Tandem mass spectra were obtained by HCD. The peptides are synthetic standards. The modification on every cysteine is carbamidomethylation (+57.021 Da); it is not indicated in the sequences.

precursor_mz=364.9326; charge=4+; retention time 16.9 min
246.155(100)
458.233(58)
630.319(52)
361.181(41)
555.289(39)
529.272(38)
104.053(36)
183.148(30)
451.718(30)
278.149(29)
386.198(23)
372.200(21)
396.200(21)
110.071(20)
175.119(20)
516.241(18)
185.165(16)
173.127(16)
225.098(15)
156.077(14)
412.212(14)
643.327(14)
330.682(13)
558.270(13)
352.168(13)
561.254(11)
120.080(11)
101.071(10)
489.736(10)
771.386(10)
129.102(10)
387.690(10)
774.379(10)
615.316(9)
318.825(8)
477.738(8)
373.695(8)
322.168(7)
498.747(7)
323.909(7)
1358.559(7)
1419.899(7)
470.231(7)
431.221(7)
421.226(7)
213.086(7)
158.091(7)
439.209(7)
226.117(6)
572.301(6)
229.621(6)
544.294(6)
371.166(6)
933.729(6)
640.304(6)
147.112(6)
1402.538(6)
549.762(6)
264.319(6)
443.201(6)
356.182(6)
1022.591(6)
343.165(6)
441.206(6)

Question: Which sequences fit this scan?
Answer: MPIHSHAQPPDAR - 99%

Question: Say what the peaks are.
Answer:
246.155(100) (y2)
458.233(58) (y4)
630.319(52) (none)
361.181(41) (y3)
555.289(39) (y5)
529.272(38) (none)
104.053(36) (immonium M)
183.148(30) (none)
451.718(30) (b8(2+))
278.149(29) (y5(2+))
386.198(23) (none)
372.200(21) (none)
396.200(21) (none)
110.071(20) (immonium H)
175.119(20) (y1)
516.241(18) (none)
185.165(16) (none)
173.127(16) (none)
225.098(15) (int(HS))
156.077(14) (none)
412.212(14) (none)
643.327(14) (int(PIHSHA))
330.682(13) (none)
558.270(13) (y10(2+))
352.168(13) (b6(2+))
561.254(11) (none)
120.080(11) (none)
101.071(10) (immonium Q)
489.736(10) (y9(2+))
771.386(10) (none)
129.102(10) (none)
387.690(10) (b7(2+))
774.379(10) (b7)
615.316(9) (none)
318.825(8) (none)
477.738(8) (none)
373.695(8) (none)
322.168(7) (none)
498.747(7) (none)
323.909(7) (none)
1358.559(7) (none)
1419.899(7) (none)
470.231(7) (none)
431.221(7) (none)
421.226(7) (none)
213.086(7) (int(PD))
158.091(7) (y1-17)
439.209(7) (none)
226.117(6) (int(QP))
572.301(6) (none)
229.621(6) (y4(2+))
544.294(6) (none)
371.166(6) (none)
933.729(6) (none)
640.304(6) (none)
147.112(6) (none)
1402.538(6) (none)
549.762(6) (y10-17(2+))
264.319(6) (none)
443.201(6) (b8-17(2+))
356.182(6) (none)
1022.591(6) (none)
343.165(6) (b6-18(2+))
441.206(6) (y4-17)

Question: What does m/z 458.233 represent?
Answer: m/z 458.233 is y4: the last 4 residues (PDAR), charge 1+.

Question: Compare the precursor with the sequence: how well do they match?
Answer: Since the calculated m/z is 364.9333, the error works out to -1.9 ppm.

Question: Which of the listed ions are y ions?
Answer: y1, y2, y3, y4, y5, y9 and y10.

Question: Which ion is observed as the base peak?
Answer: The ion y2 accounts for m/z 246.155: the last 2 residues (AR), charge 1+.